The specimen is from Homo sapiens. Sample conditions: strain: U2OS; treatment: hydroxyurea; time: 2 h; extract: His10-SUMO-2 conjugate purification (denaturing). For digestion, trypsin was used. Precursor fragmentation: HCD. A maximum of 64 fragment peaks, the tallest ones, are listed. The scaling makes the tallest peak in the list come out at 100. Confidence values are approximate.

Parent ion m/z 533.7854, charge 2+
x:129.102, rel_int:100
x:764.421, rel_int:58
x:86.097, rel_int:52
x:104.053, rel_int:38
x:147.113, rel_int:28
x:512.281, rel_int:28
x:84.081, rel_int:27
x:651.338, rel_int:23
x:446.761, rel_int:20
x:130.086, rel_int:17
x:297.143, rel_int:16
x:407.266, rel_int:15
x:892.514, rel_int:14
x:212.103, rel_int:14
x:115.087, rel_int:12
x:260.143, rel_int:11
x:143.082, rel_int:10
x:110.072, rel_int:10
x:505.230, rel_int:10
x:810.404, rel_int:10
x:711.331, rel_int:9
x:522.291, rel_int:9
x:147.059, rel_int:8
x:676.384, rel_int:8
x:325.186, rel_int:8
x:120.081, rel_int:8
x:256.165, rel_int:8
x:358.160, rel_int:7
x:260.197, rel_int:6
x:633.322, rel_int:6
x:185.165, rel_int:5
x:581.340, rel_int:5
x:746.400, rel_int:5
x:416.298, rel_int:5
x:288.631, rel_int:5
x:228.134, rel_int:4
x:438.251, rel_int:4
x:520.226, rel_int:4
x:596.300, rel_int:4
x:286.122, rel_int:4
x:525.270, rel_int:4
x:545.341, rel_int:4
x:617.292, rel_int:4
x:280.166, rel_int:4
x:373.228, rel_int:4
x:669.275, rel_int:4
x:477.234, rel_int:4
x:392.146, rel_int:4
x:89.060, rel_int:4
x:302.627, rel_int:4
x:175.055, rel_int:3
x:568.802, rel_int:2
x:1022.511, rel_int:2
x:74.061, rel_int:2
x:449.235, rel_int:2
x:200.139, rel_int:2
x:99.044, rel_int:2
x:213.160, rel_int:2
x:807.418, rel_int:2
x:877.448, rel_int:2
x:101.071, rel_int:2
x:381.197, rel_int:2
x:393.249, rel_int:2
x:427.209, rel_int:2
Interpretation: [+43.0058]-MKLEDFIK (0.99)
Mods: carbamylation on the N-terminus | Chemical formula: C48H79N11O14S | Theoretical neutral mass: 1065.5529 Da | Share of listed intensity explained: 66% | Cleavages seen: 7 of 7 | Source protein: IQ motif and SEC7 domain-containing protein 1 (IQSEC1, Q6DN90) | Protein positions: 677-684 | Protein's organism: Homo sapiens | Residues whose order the peaks leave open: none
Identified fragments: 147.113 [y1+], 260.197 [y2+], 407.266 [y3+], 522.291 [y4+], 651.338 [y5+], 764.421 [y6+], 892.514 [y7+], 446.761 [y7++], 175.055 [b1+], 129.102 [y1-H2O+], 130.086 [y1-NH3+], 633.322 [y5-H2O+], 746.400 [y6-H2O+], 438.251 [y7-NH3++], 286.122 [b2-NH3+], 147.059 [a1+], 525.270 [precursor-NH3++], 358.160 [internal LED], 392.146 [internal EDF], 505.230 [internal LEDF], 84.081 [immonium K-NH3], 86.097 [immonium L/I], 104.053 [immonium M], 120.081 [immonium F]